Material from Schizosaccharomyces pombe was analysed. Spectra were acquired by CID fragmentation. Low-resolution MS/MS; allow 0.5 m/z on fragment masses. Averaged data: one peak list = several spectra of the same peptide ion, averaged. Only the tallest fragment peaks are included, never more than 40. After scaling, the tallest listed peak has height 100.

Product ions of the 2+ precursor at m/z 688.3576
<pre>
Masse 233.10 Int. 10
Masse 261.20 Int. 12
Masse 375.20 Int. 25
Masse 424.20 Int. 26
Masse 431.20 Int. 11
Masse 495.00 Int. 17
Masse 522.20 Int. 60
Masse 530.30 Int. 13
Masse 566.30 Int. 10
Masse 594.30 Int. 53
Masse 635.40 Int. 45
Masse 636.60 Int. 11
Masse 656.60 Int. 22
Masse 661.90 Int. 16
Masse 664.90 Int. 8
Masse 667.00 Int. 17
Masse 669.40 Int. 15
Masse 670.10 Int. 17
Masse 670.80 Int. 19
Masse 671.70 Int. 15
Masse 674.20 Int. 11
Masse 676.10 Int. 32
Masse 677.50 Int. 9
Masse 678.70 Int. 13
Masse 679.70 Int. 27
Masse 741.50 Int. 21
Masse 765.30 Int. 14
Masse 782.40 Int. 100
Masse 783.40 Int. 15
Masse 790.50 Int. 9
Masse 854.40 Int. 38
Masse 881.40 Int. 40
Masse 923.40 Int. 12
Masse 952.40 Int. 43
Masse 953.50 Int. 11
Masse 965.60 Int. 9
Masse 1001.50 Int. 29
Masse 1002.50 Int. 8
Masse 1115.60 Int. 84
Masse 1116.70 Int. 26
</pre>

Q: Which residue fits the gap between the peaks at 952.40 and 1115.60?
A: Gap of 163.20 observed, consistent with residue mass 163.06 for tyrosine (Y).

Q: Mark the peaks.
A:
y6 782.40
y9 1115.60
y4 522.20
b5 594.30
y5 635.40
y8 952.40
y7 881.40
b7 854.40
b8 1001.50
y9 13C 1116.70
b3 424.20
y3 375.20
b6 741.50
y6 13C 783.40
y2 or b2 261.20
y5 13C 636.60
y8 13C 953.50
a2 233.10
a5 566.30
b8 13C 1002.50

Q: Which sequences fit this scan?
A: M(ox)IYAVFIFNNK (confidence 99%)